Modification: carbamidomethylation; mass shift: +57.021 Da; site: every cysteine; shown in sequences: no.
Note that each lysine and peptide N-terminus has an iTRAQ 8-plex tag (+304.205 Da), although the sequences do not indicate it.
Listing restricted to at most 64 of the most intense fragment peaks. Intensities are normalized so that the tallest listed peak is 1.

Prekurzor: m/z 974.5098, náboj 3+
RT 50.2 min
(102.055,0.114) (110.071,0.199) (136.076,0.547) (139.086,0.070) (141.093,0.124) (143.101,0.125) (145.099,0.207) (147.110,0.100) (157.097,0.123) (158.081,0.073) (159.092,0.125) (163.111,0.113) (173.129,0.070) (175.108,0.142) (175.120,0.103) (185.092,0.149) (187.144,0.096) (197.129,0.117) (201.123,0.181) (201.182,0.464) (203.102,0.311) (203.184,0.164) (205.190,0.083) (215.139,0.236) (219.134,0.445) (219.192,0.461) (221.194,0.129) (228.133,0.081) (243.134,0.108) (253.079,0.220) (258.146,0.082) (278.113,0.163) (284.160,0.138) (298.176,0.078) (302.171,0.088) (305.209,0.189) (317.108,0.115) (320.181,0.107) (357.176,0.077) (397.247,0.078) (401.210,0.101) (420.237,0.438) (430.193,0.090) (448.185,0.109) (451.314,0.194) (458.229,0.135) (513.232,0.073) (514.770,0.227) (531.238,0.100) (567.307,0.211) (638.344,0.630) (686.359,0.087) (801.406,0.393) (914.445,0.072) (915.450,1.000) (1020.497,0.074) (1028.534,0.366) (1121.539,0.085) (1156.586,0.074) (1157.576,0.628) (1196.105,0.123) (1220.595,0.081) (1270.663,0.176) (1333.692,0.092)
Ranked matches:
- DFAYNIEITNNNDKEVLTTV | 99%
Monoisotopic mass: 2920.5279 Da | Mass error: -7.0 ppm | Intensity explained: 56%
Identified fragments:
(102.055,0.114) [immonium E] (110.071,0.199) [none] (136.076,0.547) [immonium Y] (139.086,0.070) [none] (141.093,0.124) [none] (143.101,0.125) [none] (145.099,0.207) [none] (147.110,0.100) [none] (157.097,0.123) [none] (158.081,0.073) [none] (159.092,0.125) [none] (163.111,0.113) [none] (173.129,0.070) [none] (175.108,0.142) [int(TT-28)] (175.120,0.103) [none] (185.092,0.149) [int(TT-18)] (187.144,0.096) [int(IT-28)] (197.129,0.117) [int(IT-18)] (201.123,0.181) [y_2-18] (201.182,0.464) [none] (203.102,0.311) [int(TT)] (203.184,0.164) [none] (205.190,0.083) [none] (215.139,0.236) [int(IT)] (219.134,0.445) [y_2] (219.192,0.461) [none] (221.194,0.129) [none] (228.133,0.081) [int(NI)] (243.134,0.108) [int(IE)] (253.079,0.220) [none] (258.146,0.082) [none] (278.113,0.163) [int(YN)] (284.160,0.138) [none] (298.176,0.078) [none] (302.171,0.088) [y_3-18] (305.209,0.189) [none] (317.108,0.115) [none] (320.181,0.107) [y_3] (357.176,0.077) [int(NIE)] (397.247,0.078) [none] (401.210,0.101) [none] (420.237,0.438) [b_1] (430.193,0.090) [none] (448.185,0.109) [none] (451.314,0.194) [none] (458.229,0.135) [none] (513.232,0.073) [none] (514.770,0.227) [none] (531.238,0.100) [none] (567.307,0.211) [b_2] (638.344,0.630) [b_3] (686.359,0.087) [none] (801.406,0.393) [b_4] (914.445,0.072) [none] (915.450,1.000) [b_5] (1020.497,0.074) [none] (1028.534,0.366) [b_6] (1121.539,0.085) [none] (1156.586,0.074) [none] (1157.576,0.628) [b_7] (1196.105,0.123) [none] (1220.595,0.081) [none] (1270.663,0.176) [b_8] (1333.692,0.092) [none]

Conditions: The biological source of the sample is Penaeus vannamei. Experimental condition: material: hepatopancreas; treatment: white spot syndrome virus infection; time: 12 h post infection. The peptides result from digestion with trypsin. The instrument was Q Exactive HF.